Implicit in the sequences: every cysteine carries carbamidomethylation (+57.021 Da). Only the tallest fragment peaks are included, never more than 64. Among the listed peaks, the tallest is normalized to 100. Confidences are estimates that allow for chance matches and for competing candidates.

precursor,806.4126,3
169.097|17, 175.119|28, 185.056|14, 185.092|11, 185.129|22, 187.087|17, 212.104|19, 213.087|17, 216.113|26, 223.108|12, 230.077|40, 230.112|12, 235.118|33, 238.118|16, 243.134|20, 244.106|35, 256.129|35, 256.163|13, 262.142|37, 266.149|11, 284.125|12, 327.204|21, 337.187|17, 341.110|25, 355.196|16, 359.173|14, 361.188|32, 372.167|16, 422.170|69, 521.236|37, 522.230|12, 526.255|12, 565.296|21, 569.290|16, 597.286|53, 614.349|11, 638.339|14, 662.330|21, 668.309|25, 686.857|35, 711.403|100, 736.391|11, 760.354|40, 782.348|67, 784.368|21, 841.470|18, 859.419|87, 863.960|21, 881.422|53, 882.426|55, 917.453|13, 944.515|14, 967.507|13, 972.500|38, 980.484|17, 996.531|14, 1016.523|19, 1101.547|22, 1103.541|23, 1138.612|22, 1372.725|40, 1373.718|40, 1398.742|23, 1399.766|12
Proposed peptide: GWQTFAPSAVPHAAGEVPPAALDK, good
Mods: none
Molecular formula: C111H165N29O32
Monoisotopic mass: 2416.2175 Da
Mass error: -0.7 ppm
Explained intensity: 32%
Backbone bonds with an ion: 11 of 23
Observed mass: 2416.216 Da
Stretches of unproven order: G1-W2, T4-A6, P7-A9, G15-V17, P19-L22, D23-K24
What each peak is: a2 216.11 | int(APS-H2O) 238.12 | b2 244.11 | int(APS) 256.13 | int(AAL) 256.16 | y2 262.14 | int(PPA) 266.15 | int(PPAA) 337.19 | int(PSAV) 355.20 | b3 372.17 | int(PPAALD) 565.30 | y6 614.35 | y13++ 638.34 | y14++ 686.86 | y7 711.40 | y15++ 736.39 | y18++ 863.96 | y10 996.53 | y12 1138.61 | y14 1372.73 | y14 M+1 1373.72

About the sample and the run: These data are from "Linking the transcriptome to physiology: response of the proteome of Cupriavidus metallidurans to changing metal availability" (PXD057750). Source organism: Cupriavidus metallidurans CH34. Peptides were produced with trypsin as the protease. Fragmentation by HCD; spectra measured on Orbitrap Exploris 480.